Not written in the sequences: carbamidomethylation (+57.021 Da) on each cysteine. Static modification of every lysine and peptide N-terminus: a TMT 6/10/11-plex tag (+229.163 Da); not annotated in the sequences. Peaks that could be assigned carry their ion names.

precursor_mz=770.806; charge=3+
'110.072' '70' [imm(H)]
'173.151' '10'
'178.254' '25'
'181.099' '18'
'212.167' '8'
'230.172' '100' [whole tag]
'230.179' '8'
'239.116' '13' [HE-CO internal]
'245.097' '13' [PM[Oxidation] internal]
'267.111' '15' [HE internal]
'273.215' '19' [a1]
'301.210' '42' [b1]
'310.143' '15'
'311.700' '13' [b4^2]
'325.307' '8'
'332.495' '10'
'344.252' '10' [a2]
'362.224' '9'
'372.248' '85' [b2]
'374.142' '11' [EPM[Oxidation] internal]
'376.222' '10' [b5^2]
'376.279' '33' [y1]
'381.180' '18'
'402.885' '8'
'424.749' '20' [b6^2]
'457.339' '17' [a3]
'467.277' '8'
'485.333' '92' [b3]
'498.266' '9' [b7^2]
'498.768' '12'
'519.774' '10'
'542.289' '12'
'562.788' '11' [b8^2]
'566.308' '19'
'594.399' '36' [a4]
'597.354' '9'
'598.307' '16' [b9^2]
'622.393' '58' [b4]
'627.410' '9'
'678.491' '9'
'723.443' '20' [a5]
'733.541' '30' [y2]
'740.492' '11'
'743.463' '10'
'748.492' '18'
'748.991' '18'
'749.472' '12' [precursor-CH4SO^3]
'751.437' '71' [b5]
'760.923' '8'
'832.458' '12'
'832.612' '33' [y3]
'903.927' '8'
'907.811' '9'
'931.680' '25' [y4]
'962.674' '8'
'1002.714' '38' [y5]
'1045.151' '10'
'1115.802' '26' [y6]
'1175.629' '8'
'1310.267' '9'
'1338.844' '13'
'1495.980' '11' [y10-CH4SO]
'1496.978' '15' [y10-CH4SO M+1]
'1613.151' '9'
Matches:
* AALHEPM[Oxidation]EALAVVKK, probability 0.99
Modified residues: oxidation on M7
Calculated mass: 2309.3750 Da
Explained intensity: 72%
Protein: Large ribosomal subunit protein uL1 (rplA, B8G1V1)
Protein positions: 18-32
Observed mass: 2309.396 Da
Residues whose order the peaks leave open: none

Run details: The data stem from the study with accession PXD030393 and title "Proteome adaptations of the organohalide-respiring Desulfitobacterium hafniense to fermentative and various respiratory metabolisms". The biological material was derived from Desulfitobacterium hafniense DCB-2. Experimental condition: strain: DCB-2; material: cells; extract: OFF-Gel peptide fraction; fraction: 09. Digestion protease: trypsin. Instrument: Orbitrap Fusion Lumos, HCD.